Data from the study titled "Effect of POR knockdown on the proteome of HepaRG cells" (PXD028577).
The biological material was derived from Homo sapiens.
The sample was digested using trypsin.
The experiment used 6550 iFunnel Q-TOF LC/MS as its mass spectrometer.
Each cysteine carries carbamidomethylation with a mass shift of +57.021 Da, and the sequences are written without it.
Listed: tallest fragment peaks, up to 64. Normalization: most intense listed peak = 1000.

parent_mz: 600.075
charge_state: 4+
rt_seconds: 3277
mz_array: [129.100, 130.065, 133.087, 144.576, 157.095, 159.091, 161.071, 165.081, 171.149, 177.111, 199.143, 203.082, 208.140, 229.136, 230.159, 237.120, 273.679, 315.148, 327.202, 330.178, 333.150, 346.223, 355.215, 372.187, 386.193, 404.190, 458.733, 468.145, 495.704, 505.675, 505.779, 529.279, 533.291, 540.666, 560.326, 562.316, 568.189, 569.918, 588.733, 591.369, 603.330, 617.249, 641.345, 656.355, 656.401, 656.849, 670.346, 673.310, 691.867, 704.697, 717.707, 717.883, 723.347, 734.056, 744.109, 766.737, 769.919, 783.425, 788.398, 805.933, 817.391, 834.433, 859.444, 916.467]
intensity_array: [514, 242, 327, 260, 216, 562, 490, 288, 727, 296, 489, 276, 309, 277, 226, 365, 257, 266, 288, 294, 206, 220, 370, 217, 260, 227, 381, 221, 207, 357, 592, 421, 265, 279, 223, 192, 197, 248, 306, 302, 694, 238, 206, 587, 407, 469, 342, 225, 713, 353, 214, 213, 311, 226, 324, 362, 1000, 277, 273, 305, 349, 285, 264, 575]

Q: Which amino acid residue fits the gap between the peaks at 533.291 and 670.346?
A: Measured gap 137.055 versus residue mass 137.059: a match to histidine (H).

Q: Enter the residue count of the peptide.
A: Peptide length = 23 residues.

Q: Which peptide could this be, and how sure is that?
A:
  VVAFGQWAGVAGMINILHGMGLR, secure, 99%

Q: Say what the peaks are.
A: y5 at 533.291, y6 at 670.346, y7 at 783.425, y9 2+ at 505.779, y10 2+ at 562.316, y12 2+ at 656.355, y13 2+ at 691.867, y15 2+ at 769.919, y22 3+ at 766.737, b2 at 199.143, b7 at 788.398, b8 at 859.444, b9 at 916.467, a2 at 171.149, AFGQ internal at 404.190, imm(W) at 159.091